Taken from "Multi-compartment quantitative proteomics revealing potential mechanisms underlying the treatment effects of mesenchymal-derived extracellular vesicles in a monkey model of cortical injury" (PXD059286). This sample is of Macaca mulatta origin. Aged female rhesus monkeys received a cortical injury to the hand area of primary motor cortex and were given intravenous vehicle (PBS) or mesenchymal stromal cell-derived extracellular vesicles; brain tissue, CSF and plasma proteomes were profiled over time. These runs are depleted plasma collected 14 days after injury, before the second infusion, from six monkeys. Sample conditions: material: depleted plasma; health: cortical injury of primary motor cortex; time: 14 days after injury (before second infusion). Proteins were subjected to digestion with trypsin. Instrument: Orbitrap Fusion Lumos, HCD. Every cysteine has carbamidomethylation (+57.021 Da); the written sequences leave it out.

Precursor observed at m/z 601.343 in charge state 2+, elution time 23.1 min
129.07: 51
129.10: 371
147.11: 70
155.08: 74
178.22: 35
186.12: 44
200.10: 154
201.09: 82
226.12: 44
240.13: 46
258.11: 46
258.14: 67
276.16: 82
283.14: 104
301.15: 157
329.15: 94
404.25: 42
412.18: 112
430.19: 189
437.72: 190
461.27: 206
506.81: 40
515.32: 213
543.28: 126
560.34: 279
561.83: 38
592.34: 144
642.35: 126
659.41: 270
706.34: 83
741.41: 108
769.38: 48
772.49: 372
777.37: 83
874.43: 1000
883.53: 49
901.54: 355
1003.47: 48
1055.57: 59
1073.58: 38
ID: GDKELVVGKEK
Assignment confidence: very strong, 99%
Elemental formula: C52H92N14O18
Matched intensity: 62%
Bonds covered: 9 of 10
Annotated peaks:
y1: 147.11
y2: 276.16
y3: 404.25
y4: 461.27
y5: 560.34
y6: 659.41
y7: 772.49
y8: 901.54
y9²⁺: 515.32
b3: 301.15
b4: 430.19
b5: 543.28
b6: 642.35
b7: 741.41
b10: 1055.57
y1-H2O: 129.10
y2-H2O: 258.14
y8-H2O: 883.53
y9-NH3²⁺: 506.81
b3-H2O: 283.14
b4-H2O: 412.18
prec-H2O²⁺: 592.34
int(GK): 186.12
Looks chimeric with: AGAEPASEREVS (2+), giving b2 129.07, b3 200.10, b4 329.15, y6 706.34, y7 777.37, y8 874.43, y9 1003.47